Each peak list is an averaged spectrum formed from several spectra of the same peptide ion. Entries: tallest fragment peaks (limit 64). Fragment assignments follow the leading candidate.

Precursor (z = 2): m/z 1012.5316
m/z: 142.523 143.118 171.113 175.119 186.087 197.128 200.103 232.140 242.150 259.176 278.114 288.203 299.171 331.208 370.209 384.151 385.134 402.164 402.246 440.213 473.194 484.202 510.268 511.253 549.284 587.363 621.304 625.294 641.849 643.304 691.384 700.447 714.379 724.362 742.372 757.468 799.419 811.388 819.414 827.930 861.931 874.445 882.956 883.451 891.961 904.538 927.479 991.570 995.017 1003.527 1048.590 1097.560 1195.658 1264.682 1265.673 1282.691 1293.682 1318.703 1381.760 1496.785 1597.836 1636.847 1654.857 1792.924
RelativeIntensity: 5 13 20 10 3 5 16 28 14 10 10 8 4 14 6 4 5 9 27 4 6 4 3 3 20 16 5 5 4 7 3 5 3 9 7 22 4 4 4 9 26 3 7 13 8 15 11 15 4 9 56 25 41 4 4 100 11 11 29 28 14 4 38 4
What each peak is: y(2)+ 232.140, y(6)+ 587.363, y(7)+ 700.447, y(8)+ 757.468, y(9)+ 904.538, y(10)+ 991.570, y(11)+ 1048.590, y(12)+ 1195.658, y(13)+ 1282.691, y(13)++ 641.849, y(14)+ 1381.760, y(14)++ 691.384, y(15)+ 1496.785, y(16)+ 1597.836, y(16)++ 799.419, y(17)+ 1654.857, y(17)++ 827.930, y(18)++ 891.961, y(19)++ 927.479, b(2)+ 171.113, b(3)+ 242.150, b(4)+ 370.209, b(7)+ 643.304, b(8)+ 742.372, b(17)+ 1636.847, b(19)+ 1792.924, y(13)-H2O+ 1264.682, y(13)-NH3+ 1265.673, y(17)-NH3++ 819.414, y(18)-H2O++ 882.956, y(18)-NH3++ 883.451, b(6)-H2O+ 510.268, b(6)-NH3+ 511.253, b(7)-H2O+ 625.294, b(8)-H2O+ 724.362, b(9)-H2O+ 811.388, a(2)+ 143.118, a(8)+ 714.379, p-H2O++ 1003.527, int(QG) 186.087, int(AQ) 200.103, int(QGTD) 402.164
Sequence: GLAQGTDVSFGSFGLKAVGRG [0.99]
Protein match: Large ribosomal subunit protein uL16 (rplP, P0ADY7) | Residues: 19-39 | Species: Escherichia coli

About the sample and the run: The biological material was derived from Escherichia coli. The data were collected using HCD fragmentation.